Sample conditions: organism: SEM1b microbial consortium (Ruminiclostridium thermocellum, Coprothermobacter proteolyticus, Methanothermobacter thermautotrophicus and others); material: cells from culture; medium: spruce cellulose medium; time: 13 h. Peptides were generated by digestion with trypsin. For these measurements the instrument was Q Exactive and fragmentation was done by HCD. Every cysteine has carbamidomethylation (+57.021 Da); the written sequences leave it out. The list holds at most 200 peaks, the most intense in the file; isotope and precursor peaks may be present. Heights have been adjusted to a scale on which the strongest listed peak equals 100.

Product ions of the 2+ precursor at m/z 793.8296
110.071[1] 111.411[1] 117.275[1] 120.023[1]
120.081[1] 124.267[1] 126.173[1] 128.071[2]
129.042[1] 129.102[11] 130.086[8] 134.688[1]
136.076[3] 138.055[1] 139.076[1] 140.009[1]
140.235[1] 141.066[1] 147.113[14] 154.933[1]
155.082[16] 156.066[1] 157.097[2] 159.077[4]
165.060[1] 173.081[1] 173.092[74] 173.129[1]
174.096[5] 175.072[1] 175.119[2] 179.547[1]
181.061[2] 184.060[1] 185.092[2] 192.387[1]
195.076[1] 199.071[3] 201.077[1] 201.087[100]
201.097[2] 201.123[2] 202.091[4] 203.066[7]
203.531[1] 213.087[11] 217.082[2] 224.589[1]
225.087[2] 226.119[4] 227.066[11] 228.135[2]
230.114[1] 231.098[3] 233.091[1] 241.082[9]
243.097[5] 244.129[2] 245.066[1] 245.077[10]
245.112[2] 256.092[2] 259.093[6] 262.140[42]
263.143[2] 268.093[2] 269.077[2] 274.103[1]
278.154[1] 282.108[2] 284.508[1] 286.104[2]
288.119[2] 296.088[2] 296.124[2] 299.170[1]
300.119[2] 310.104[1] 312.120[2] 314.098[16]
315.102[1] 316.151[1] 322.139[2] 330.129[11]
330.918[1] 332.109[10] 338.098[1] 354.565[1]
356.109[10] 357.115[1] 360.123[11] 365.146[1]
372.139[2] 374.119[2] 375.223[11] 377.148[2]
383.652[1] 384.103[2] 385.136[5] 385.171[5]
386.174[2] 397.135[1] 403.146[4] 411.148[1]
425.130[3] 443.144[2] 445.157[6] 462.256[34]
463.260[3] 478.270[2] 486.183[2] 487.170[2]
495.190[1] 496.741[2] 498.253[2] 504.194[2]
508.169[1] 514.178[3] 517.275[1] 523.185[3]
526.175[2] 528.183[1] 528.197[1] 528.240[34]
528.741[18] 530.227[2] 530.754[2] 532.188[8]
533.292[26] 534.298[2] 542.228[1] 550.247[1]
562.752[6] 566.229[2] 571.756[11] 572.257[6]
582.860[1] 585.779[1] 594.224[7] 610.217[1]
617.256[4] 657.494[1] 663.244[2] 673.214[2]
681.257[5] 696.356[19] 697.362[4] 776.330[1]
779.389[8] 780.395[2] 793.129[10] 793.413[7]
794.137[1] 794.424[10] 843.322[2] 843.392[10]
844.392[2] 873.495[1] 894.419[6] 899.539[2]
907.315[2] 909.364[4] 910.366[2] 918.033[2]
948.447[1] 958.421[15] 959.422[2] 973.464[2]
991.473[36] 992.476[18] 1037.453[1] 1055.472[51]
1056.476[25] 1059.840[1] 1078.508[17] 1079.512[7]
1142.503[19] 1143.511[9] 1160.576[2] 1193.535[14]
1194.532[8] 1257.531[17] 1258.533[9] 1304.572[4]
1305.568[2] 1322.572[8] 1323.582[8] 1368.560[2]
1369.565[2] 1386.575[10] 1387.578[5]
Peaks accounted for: y1 +K (147.113); y2 +D (262.140); y3 +I (375.223); y4 +S (462.256); y5 +A (533.292); y6 +Y (696.356); y7 +M(ox) (843.392); y8 +D (958.421); y9 +P (1055.472); y9²⁺ (528.240); y10 +S (1142.503); y10²⁺ (571.756); y11 +D (1257.531); y12 +E (1386.575); b2 +AE (201.087); b3 +E (330.129); b4 +D (445.157); b5 +S (532.188); y1-H2O (129.102); y1-NH3 (130.086); y2-H2O (244.129); y2-NH3 (245.112); y7-CH4SO (779.389); y8-CH4SO (894.419); y9-CH4SO (991.473); y9-H2O (1037.453); y10-CH4SO (1078.508); y10-H2O²⁺ (562.752); y11-CH4SO (1193.535); y12-CH4SO (1322.572); y12-H2O (1368.560); b3-H2O (312.120); b5-H2O (514.178); a2 (173.092); a5 (504.194); int AS-H2O (141.066); int SP-CO (157.097); int AS (159.077); int SI-CO (173.129); int DS-CO (175.072); int SP (185.092); int SI (201.123); int DS (203.066); int PD (213.087); int ED-CO (217.082); int ED-H2O (227.066); int EE-CO (231.098); int EE-H2O (241.082); int ED (245.077); int EE (259.093); int DSP-H2O (282.108); int DSP (300.119); int EDS-H2O (314.098); int SID (316.151); int YAS (322.139); int EDS (332.109); int EED-H2O (356.109); int PDM(ox) (360.123); int EED (374.119); int PDM(ox)Y (523.185); int PDM(ox)YA (594.224); int PDM(ox)YAS (681.257); imm. Y (136.076); a2+i (174.096); b2+i (202.091); y2+i (263.143); int EDS-H2O+i (315.102); int EED-H2O+i (357.115); y4+i (463.260); y9²⁺+i (528.741); y5+i (534.298); y10²⁺+i (572.257); y6+i (697.362); y7-CH4SO+i (780.395); y7+i (844.392); y8+i (959.422); y9-CH4SO+i (992.476); y9+i (1056.476); y10-CH4SO+i (1079.512); y10+i (1143.511); y11-CH4SO+i (1194.532); y11+i (1258.533); y12-CH4SO+i (1323.582); y12-H2O+i (1369.565); y12+i (1387.578)
Peptide call: AEEDSPDM(ox)YASIDK (confident)
PTMs: oxidation on M8 | Elemental formula: C65H99N15O29S | Calculated monoisotopic mass: 1585.6454 Da | From protein: Ribosome hibernation promoting factor (hpf, A3DJE4) | Species: Acetivibrio thermocellus | Observed mass: 1585.645 Da | Residues whose order the peaks leave open: A1-E2